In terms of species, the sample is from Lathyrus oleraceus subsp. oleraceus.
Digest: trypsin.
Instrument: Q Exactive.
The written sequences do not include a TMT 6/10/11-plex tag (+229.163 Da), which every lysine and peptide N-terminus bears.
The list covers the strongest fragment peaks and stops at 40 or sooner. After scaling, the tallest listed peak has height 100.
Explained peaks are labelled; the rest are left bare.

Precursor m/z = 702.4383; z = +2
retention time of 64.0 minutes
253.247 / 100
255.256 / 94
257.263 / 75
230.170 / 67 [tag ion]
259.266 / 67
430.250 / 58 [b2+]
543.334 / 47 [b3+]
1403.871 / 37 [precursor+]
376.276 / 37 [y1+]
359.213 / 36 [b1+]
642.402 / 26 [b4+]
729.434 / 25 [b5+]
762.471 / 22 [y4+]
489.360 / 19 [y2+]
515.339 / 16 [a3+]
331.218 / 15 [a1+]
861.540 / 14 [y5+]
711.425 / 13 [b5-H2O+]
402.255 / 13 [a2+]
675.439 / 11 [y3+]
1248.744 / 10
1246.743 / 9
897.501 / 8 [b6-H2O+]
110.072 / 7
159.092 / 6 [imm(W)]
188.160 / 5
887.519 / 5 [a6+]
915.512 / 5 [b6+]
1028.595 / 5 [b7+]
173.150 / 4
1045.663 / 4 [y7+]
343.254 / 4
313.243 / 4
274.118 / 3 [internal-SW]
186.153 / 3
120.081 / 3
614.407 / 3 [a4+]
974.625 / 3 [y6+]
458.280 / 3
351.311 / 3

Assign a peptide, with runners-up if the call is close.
{"EAIVSWIK": 0.99}

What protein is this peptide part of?
Protein disulfide-isomerase (KIW84_057702, A0A9D4X3V5, Pisum sativum), residues 173 to 180.

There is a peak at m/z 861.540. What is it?
You are looking at y5+ at m/z 861.540, which corresponds to the last 5 residues (VSWIK), charge 1+.

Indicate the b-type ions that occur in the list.
b1, b2, b3, b4, b5, b6 and b7.